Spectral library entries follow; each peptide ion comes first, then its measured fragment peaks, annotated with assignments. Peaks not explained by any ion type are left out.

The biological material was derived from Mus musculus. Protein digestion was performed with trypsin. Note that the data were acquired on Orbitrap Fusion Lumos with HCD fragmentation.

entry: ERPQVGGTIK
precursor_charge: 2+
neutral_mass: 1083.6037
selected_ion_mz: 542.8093
peaks:
  - [129.102, 59, "y1-18"]
  - [130.086, 39, "y1-17"]
  - [147.113, 82, "y1"]
  - [260.197, 26, "y2"]
  - [269.125, 32, "b2-17"]
  - [286.151, 25, "b2"]
  - [400.238, 13, "y8^2"]
  - [478.289, 35, "y9^2"]
  - [533.805, 73, "precursor-18^2"]
  - [610.330, 11, "b5"]
  - [724.379, 18, "b7"]
  - [797.427, 26, "a8"]
  - [799.470, 40, "y8"]
  - [807.411, 33, "b8-18"]
  - [825.422, 100, "b8"]
  - [910.516, 51, "a9"]
  - [938.509, 45, "b9"]
Probability correct: 0.99